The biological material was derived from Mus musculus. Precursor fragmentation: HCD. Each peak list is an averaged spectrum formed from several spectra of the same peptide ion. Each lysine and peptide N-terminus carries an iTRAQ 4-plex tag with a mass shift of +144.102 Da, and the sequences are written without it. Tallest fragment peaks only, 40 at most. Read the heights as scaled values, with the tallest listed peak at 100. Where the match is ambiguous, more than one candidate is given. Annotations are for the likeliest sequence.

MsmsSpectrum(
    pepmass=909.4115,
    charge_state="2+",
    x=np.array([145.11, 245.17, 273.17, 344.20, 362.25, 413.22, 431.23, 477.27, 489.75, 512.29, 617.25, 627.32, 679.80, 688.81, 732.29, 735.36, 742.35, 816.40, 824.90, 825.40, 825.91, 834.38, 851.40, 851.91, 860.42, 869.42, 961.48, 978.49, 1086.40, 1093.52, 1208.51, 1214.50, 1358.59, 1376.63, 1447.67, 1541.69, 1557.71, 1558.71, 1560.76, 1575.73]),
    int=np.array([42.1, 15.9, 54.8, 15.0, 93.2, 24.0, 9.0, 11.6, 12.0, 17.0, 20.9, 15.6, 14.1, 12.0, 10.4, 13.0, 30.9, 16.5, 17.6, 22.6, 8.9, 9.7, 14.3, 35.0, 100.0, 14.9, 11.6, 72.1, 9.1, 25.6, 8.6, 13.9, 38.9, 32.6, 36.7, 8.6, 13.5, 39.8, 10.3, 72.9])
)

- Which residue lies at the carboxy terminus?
  The residue is alanine (A).

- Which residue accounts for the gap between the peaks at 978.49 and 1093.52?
  Gap 115.03: aspartate (D), residue mass 115.03.

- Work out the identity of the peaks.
  860.42 = parent-H3PO4++, 362.25 = y(2), 978.49 = y(7), 273.17 = b(1), 145.11 = tag ion, 1358.59 = b(11)-H3PO4, 1447.67 = y(12)-H3PO4, 1376.63 = y(11)-H3PO4, 742.35 = b(6)-H3PO4, 1093.52 = y(8), 413.22 = b(3)-H3PO4, 512.29 = b(4)-H3PO4, 245.17 = a(1), 627.32 = b(5)-H3PO4, 344.20 = b(2), 679.80 = b(11)-H3PO4++, 735.36 = y(5), 688.81 = y(11)-H3PO4++, 489.75 = y(7)++, 477.27 = y(3), 961.48 = y(7)-NH3

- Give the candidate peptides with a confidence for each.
  QAS[+79.9663]VDDSREEDKA
Assignment confidence: confident, 99%

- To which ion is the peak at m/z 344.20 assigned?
  Peak m/z 344.20 -> b(2): the first 2 residues (QA), charge 1+.